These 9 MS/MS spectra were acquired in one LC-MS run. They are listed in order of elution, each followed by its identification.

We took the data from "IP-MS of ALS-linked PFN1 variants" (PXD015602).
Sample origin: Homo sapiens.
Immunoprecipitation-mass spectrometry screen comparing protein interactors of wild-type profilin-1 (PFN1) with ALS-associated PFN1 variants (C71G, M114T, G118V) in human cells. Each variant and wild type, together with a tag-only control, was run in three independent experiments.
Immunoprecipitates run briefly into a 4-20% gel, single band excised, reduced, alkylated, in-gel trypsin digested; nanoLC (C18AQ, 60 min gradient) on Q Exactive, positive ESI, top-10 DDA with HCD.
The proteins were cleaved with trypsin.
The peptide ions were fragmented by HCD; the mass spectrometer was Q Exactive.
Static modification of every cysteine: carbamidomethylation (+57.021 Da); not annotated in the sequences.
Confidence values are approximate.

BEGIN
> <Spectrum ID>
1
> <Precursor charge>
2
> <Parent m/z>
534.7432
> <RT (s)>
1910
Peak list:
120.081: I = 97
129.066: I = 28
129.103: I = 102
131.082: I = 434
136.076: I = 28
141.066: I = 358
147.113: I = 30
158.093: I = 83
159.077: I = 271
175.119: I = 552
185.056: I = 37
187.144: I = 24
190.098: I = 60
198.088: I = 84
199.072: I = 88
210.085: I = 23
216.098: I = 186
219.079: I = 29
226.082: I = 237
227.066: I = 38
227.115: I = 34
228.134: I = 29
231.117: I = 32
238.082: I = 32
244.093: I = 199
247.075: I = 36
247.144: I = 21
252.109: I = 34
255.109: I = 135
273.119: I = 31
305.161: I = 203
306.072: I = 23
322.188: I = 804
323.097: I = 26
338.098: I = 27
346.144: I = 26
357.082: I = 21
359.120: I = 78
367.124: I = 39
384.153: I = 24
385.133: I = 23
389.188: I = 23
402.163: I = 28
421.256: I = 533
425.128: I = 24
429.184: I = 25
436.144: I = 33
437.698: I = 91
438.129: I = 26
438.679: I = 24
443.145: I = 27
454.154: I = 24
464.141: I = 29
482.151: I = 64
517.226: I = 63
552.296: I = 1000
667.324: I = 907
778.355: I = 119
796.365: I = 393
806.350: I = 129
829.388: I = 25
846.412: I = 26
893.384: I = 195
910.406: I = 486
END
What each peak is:
y1 +R	175.119
y2 +F	322.188
y3 +V	421.256
y4 +M	552.296
y5 +D	667.324
y6 +E	796.365
y7 +N	910.406
b2 +GT	159.077
b3 +N	273.119
b4 +E	402.163
y1-17	158.093
y2-17	305.161
y6-18	778.355
y7-17	893.384
b2-18	141.066
b3-18	255.109
b4-18	384.153
b4-17	385.133
a2	131.082
int(TN-18)	198.088
int(TN)	216.098
int(DM-28)	219.079
int(NE-18)	226.082
int(MV)	231.117
int(NE)	244.093
int(DM)	247.075
int(VF)	247.144
int(DMV)	346.144
int(NED)	359.120
Imm-F	120.081
Proposed peptides:
* GTNEDMVFR, confident, 99%
Share of listed intensity explained: 85%

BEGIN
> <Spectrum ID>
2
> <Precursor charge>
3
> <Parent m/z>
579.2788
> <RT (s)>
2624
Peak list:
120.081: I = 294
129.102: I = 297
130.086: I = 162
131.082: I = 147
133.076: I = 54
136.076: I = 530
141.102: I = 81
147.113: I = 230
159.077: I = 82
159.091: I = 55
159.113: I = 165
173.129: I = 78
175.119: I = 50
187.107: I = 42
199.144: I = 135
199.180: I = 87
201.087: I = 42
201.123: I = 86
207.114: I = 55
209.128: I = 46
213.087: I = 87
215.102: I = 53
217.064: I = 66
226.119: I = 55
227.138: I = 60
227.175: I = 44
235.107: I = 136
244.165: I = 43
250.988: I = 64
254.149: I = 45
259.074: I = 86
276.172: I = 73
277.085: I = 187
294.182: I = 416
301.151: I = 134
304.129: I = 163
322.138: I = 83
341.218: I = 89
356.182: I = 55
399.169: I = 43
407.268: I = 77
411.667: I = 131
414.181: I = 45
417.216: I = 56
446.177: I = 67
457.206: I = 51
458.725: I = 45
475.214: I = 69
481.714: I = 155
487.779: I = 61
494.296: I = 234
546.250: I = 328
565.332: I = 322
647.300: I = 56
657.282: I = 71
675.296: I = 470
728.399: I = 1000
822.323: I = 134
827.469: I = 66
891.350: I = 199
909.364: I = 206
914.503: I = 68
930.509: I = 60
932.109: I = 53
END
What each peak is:
y1 +K	147.113
y2 +F	294.182
y3 +L	407.268
y4 +S	494.296
y5 +A	565.332
y6 +Y	728.399
y7 +V	827.469
y8 +S	914.503
b3 +KGD	301.151
b5 +SS	475.214
b6 +A	546.250
b7 +E	675.296
b8 +M[+15.9949]	822.323
b8(2+)	411.667
b9 +S	909.364
y1-18	129.102
y1-17	130.086
y2-18	276.172
b5-18	457.206
b7-18	657.282
b9-18	891.350
b9-18(2+)	446.177
a7	647.300
int(SA-28)	131.082
int(SA)	159.077
int(SV-28)	159.113
int(SL-28)	173.129
int(SV)	187.107
int(AE)	201.087
int(SL)	201.123
int(YA-28)	207.114
int(YA)	235.107
int(EM[+15.9949]-18)	259.074
int(EM[+15.9949])	277.085
int(YAS-18)	304.129
int(YAS)	322.138
Imm-F	120.081
Imm-Y	136.076
Proposed peptides:
* KGDSSAEM[+15.9949]SVYASLFK, confident, 99%
Share of listed intensity explained: 81%

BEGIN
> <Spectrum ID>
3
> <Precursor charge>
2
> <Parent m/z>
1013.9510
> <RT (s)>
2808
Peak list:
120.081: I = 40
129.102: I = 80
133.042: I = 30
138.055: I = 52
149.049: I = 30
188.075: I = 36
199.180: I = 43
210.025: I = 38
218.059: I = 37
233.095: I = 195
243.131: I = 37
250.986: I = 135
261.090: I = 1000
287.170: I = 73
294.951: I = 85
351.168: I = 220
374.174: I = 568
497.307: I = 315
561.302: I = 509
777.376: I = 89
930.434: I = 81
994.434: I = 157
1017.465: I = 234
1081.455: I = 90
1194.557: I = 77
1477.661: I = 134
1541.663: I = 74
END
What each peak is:
y3 +GM[+15.9949]K	351.168
y5 +PL	561.302
y7 +SE	777.376
y9 +GC	994.434
y10 +S	1081.455
y11 +L	1194.557
b2 +ME	261.090
b3 +L	374.174
y1-18	129.102
y3-64	287.170
y5-64	497.307
y9-64	930.434
y10-64	1017.465
a2	233.095
int(GC)	218.059
int(EL)	243.131
Imm-C(cam)	133.042
Proposed peptides:
* MELLGCELSGCSEPLGM[+15.9949]K, fairly confident, 90%
Share of listed intensity explained: 85%

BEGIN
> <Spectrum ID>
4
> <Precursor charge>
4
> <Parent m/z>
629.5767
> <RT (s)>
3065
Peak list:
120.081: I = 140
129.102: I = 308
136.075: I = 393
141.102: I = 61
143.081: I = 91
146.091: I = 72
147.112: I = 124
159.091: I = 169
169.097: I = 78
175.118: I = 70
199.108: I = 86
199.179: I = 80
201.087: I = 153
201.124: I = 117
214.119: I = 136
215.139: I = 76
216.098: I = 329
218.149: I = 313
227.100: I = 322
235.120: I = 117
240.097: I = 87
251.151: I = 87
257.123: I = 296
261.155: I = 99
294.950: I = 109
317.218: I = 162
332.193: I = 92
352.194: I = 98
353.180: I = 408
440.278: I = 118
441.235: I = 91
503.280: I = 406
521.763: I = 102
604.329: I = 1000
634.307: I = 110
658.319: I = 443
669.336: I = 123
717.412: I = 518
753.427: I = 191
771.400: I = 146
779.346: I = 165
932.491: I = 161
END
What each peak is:
y1 +K	147.112
y2 +A	218.149
y3 +V	317.218
y5 +GE	503.280
y6 +T	604.329
y7 +L	717.412
b2 +QQ	257.123
b9(2+)	521.763
y1-18	129.102
y2-17	201.124
b2-17	240.097
b3-18	352.194
b3-17	353.180
b11-17(2+)	634.307
b12-18(2+)	669.336
int(EA)	201.087
int(LT)	215.139
int(SQ)	216.098
Proposed peptides:
* QQIATEKQDLEAEVSQLTGEVAK, fairly confident, 90%
Share of listed intensity explained: 57%
Likely interfering peptide: HPYFYAPELLYYANK [z=3] - b2 235.120, y2 261.155, y3 332.193, y5 658.319, y6 771.400, b6 779.346

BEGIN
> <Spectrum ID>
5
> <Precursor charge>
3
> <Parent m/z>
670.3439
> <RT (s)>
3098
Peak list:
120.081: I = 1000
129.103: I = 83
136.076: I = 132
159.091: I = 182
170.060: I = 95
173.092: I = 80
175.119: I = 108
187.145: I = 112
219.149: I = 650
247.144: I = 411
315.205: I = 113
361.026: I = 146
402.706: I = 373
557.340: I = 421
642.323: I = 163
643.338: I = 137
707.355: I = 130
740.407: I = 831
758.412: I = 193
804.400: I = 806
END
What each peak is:
y1 +R	175.119
y6	707.355
y7 +P	804.400
y7(2+)	402.706
b2 +FV	247.144
b7	758.412
b7-18	740.407
a2	219.149
int(TA)	173.092
Imm-F	120.081
Proposed peptides:
* FVVDPSIFTAQPNTM[+15.9949]LGR, fairly confident, 90%
Share of listed intensity explained: 74%

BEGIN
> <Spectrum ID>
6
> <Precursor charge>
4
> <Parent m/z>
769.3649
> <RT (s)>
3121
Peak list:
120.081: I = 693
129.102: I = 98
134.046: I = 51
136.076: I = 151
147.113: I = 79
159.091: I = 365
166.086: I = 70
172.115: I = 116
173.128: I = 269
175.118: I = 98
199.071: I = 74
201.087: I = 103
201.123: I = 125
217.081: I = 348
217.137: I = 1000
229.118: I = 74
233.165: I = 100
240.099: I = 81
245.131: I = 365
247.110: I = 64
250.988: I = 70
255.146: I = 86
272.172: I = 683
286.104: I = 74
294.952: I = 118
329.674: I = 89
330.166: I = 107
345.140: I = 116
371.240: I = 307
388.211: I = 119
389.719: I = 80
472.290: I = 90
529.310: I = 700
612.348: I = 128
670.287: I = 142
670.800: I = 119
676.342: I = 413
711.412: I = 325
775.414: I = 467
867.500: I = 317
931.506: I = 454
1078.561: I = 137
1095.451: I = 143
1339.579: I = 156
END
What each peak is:
y1 +R	175.118
y2 +P	272.172
y3 +V	371.240
y4 +T	472.290
y5 +G	529.310
y6 +M[+15.9949]	676.342
y7 +V	775.414
y7(2+)	388.211
y9 +GV	931.506
y10 +F	1078.561
b2 +ML	245.131
b11	1339.579
b11(2+)	670.287
y2-17	255.146
y6-64	612.348
y6-18(2+)	329.674
y6-17(2+)	330.166
y7-64	711.412
y9-64	867.500
a2	217.137
int(LS-28)	173.128
int(SE-18)	199.071
int(AE)	201.087
int(LS)	201.123
int(SE)	217.081
int(DL)	229.118
int(VM[+15.9949])	247.110
int(SEQ)	345.140
Imm-F	120.081
Imm-Y	136.076
Proposed peptides:
* MLSELKDEYDDLAESEQFGVVM[+15.9949]GTVPR, fairly confident, 90%
Share of listed intensity explained: 84%

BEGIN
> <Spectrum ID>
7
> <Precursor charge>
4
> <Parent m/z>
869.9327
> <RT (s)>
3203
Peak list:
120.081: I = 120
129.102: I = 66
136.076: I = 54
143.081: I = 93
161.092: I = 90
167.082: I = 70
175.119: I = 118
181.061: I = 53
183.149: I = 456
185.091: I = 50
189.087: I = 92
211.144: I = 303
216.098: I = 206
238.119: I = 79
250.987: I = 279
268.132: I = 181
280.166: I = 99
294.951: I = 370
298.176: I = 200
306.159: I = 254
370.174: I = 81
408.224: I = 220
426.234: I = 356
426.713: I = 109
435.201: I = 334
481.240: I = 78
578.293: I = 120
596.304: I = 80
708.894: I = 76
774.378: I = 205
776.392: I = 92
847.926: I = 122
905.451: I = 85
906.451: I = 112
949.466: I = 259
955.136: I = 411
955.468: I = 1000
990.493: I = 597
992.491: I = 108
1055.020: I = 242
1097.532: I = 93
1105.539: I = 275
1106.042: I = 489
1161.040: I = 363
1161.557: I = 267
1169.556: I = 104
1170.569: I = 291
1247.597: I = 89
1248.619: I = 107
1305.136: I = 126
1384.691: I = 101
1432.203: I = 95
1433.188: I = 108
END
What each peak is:
y1 +R	175.119
y2 +M	306.159
y3 +E	435.201
y6 +ILD	776.392
y11(2+)	708.894
y13(2+) +YD	847.926
y14(2+) +D	905.451
y16(2+) +GL	990.493
y17(2+) +E	1055.020
y18(2+) +T	1105.539
y19(2+) +Q	1169.556
y21(2+) +GV	1247.597
y25(2+)	1432.203
y25(3+)	955.136
b2 +ST	189.087
y19-17(2+)	1161.040
b3-18	268.132
b6-18	596.304
a2	161.092
int(PLS-18)	280.166
int(PLS)	298.176
int(PSAN)	370.174
int(PLSQ)	426.234
Imm-Y	136.076
y25(3+) isotope	955.468
y18(2+) isotope	1106.042
Proposed peptides:
* STPLSQPSANGVQTEGLDYDRLKQDILDEMR, fairly confident, 90%
Share of listed intensity explained: 57%

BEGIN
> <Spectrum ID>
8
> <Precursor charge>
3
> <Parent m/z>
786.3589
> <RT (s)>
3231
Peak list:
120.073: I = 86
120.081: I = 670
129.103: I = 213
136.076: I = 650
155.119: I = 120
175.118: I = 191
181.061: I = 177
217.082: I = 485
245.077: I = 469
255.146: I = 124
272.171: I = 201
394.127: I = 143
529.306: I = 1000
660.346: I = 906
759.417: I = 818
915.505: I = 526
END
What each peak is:
y1 +R	175.118
y2 +P	272.171
y5 +GTV	529.306
y6 +M	660.346
y7 +V	759.417
y9 +GV	915.505
b2 +DE	245.077
y2-17	255.146
a2	217.082
Imm-F	120.081
Imm-Y	136.076
Proposed peptides:
* DEYDDLAESEQFGVVMGTVPR, fairly confident, 90%
Share of listed intensity explained: 89%

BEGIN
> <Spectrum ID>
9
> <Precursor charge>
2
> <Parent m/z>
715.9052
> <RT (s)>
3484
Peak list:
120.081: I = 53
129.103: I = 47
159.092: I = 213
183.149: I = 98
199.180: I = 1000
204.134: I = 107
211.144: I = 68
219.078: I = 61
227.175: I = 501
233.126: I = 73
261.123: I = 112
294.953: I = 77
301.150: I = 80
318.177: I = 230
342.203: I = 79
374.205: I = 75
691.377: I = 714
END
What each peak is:
y2 +GK	204.134
y3 +N	318.177
y6 +PYI	691.377
b2 +LI	227.175
y1-18	129.103
y3-17	301.150
a2	199.180
int(PY-28)	233.126
int(PY)	261.123
int(ILD)	342.203
int(PYI)	374.205
Imm-W	159.092
Proposed peptides:
* LILDWVPYINGK, fairly confident, 90%
Share of listed intensity explained: 90%